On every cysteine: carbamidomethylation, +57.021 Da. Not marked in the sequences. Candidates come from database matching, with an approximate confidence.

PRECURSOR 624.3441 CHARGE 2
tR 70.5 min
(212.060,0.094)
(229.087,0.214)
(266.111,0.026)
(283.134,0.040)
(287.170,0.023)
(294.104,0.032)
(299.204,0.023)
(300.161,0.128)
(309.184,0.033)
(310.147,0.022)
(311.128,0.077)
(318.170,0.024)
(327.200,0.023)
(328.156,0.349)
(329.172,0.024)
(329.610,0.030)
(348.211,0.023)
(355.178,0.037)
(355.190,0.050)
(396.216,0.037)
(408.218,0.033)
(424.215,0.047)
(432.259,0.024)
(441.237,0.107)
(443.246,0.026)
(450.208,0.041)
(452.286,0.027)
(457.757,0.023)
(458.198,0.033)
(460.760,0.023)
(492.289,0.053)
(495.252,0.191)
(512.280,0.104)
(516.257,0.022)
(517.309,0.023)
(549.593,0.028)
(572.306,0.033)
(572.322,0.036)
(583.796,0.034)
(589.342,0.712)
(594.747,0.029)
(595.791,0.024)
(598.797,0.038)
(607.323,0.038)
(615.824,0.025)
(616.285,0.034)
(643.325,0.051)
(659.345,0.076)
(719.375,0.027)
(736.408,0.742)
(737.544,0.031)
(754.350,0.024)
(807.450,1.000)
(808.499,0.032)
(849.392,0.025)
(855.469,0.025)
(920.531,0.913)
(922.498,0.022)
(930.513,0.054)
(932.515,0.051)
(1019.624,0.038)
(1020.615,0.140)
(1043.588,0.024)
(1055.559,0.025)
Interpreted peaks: y4 (492.289), y5 (589.342), y6 (736.408), y7 (807.450), y8 (920.531), b2 (229.087), b3 (328.156), b4 (441.237), b5 (512.280), b6 (659.345), y5-17 (572.322), y6-17 (719.375), b3-18 (310.147), b3-17 (311.128), b4-17 (424.215), b5-17 (495.252), b10-18 (1055.559), a3 (300.161), precursor-17^2 (615.824), internal-NVL (327.200)
Best match: NNVLAFPGIFR, probability 0.99
Modified residues: none
Theoretical neutral mass: 1246.6822 Da
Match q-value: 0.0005
Observed mass: 1246.674 Da
Cleavage: one end was not made by the enzyme

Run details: Proteolysis: trypsin.